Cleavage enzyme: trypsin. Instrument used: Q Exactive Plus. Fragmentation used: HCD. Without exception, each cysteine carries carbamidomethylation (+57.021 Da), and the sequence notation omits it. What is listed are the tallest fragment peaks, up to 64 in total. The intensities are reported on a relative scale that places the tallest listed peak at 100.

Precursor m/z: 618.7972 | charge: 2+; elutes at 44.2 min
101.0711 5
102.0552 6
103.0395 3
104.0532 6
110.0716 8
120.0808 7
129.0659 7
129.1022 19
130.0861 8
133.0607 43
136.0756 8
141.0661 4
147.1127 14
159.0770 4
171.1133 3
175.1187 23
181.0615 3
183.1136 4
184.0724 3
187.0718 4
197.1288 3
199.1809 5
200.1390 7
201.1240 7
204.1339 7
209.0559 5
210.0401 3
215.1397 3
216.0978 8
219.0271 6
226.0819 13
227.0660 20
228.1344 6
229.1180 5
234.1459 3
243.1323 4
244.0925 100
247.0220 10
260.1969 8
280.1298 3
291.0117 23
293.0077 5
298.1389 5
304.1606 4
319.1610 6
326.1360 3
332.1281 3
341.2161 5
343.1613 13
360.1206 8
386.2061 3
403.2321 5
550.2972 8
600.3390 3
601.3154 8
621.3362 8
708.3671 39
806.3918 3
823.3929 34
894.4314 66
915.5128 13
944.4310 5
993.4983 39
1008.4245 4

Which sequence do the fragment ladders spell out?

A precursor at m/z 618.7972 with charge 2+ means a neutral mass of 1235.580 Da.

Starting from water plus a proton (19.018), the y series reads from the C-terminus:
y1 175.1187: +156.1009 = R
y2 304.1606: +129.0419 = E
y3 403.2321: +99.0715 = V
y4 550.2972: +147.0651 = F
y5 621.3362: +71.0390 = A
y6 708.3671: +87.0309 = S
y7 823.3929: +115.0258 = perhaps D
y8 894.4314: +71.0385 = A
y9 993.4983: +99.0669 = V
Subtract the last y ion from the whole peptide (MH+): 243.09 = a gap that could be D + Q, or E + N, or G + W

The b series is read from the N-terminus and starts from a proton (1.007):
b2 244.0925: +243.0852 = a gap that could be D + Q, or E + N, or G + W
b3 343.1613: +99.0688 = V

Putting the steps together: [gap 243.0852]VA[gap 115.0258]SAFVER. This is not a full sequence.

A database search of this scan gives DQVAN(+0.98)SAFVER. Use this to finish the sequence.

243.0852: DQ, 243.086 by calculation
115.0258: N(+0.98), 115.027 by calculation
Whole peptide: calculated 1235.578 Da, measured 1235.580.

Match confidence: 99%
Explained peaks: 101.0711 [immonium Q]; 102.0552 [immonium E]; 120.0808 [immonium F]; 141.0661 [internal SA-H2O]; 159.0770 [internal SA]; 171.1133 [internal VA]; 175.1187 [y1+]; 187.0718 [internal AN(+0.98)]; 200.1390 [internal QV-CO]; 201.1240 [internal VE-CO]; 216.0978 [a2+]; 226.0819 [b2-H2O+]; 227.0660 [b2-NH3+]; 228.1344 [internal QV]; 229.1180 [internal VE]; 244.0925 [b2+]; 304.1606 [y2+]; 326.1360 [b3-NH3+]; 343.1613 [b3+]; 386.2061 [y3-NH3+]; 403.2321 [y3+]; 550.2972 [y4+]; 621.3362 [y5+]; 708.3671 [y6+]; 823.3929 [y7+]; 894.4314 [y8+]; 993.4983 [y9+]